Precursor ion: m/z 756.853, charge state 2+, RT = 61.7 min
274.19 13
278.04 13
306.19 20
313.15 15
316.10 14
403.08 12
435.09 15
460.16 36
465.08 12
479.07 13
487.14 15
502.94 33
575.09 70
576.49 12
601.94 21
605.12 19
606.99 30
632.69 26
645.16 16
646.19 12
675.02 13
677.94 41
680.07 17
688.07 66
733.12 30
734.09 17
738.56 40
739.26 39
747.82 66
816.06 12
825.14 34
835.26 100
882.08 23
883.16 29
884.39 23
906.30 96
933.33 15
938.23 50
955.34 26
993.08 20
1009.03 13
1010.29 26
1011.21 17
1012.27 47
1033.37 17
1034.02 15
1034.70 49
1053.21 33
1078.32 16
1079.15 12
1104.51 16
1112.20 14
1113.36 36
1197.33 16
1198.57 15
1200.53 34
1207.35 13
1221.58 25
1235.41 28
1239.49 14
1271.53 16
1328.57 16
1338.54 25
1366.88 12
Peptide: GEEYQAFLDGEVR
ID confidence: secure
Alternative assignments: -
Chemical formula: C66H97N17O24; Bonds covered: 10 of 12; Neutral mass: 1511.691 Da; Order not shown by the fragments: G1-E3
Assigned peaks: 835.26 (y7); 906.30 (y8); 575.09 (y5); 747.82 (prec-H2O++); 688.07 (y6); 938.23 (b8); 1034.70 (y9); 677.94 (b6); 460.16 (y4); 825.14 (b7); 1053.21 (b9); 606.99 (b5); 1338.54 (b12); 1197.33 (y10); 1239.49 (b11); 316.10 (b3); 274.19 (y2); 479.07 (b4); 403.08 (y3)

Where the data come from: Protein digestion was performed with trypsin. Note that the data were acquired on Orbitrap Fusion Lumos with CID fragmentation. Expect fragment mass errors of up to 0.5 m/z.